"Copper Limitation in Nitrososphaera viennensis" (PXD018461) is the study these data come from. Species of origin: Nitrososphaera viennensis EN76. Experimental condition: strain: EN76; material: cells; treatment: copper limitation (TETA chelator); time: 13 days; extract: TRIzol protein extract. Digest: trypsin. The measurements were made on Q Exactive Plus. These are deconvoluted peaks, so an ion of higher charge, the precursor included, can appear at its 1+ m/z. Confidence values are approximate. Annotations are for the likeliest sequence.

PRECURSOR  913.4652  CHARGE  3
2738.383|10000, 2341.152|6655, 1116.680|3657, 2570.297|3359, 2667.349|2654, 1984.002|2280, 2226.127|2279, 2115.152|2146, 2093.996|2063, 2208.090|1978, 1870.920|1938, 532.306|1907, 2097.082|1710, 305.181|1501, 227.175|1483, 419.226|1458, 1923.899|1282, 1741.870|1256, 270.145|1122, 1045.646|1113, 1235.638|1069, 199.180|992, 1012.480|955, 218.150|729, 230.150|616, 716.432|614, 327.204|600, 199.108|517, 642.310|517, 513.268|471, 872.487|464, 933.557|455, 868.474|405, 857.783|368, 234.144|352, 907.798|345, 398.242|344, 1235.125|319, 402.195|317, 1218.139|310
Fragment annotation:
199.11	internal-PT
199.18	internal-LL-CO
218.15	y2
227.18	internal-LL
230.15	internal-TK
270.15	b3
305.18	y3
327.20	internal-PTK
398.24	b4
402.20	y4-NH3
419.23	y4
513.27	b5
532.31	y5
642.31	b6
716.43	y7
868.47	b8
907.80	precursor-NH3 3+
1235.13	y21 2+
1741.87	y15
1870.92	y16
1923.90	b16
1984.00	y17
2094.00	b18
2097.08	y18
2226.13	y19
2341.15	y20
2570.30	y22
2667.35	y23
2738.38	precursor
Leading candidate: APTKDELLEC(cam)YRNEFGVAILNSAK
Assignment confidence: 99%
Chemical formula: C120H192N32O39S
Matched intensity: 79%
Cleavages seen: 16 of 23
Protein: Putative glyceraldehyde-3-phosphate dehydrogenase, phosphorylating (gap, A0A060HNE8)
Taxon: Nitrososphaera viennensis
Order taken from the database: C10-G16, A23-K24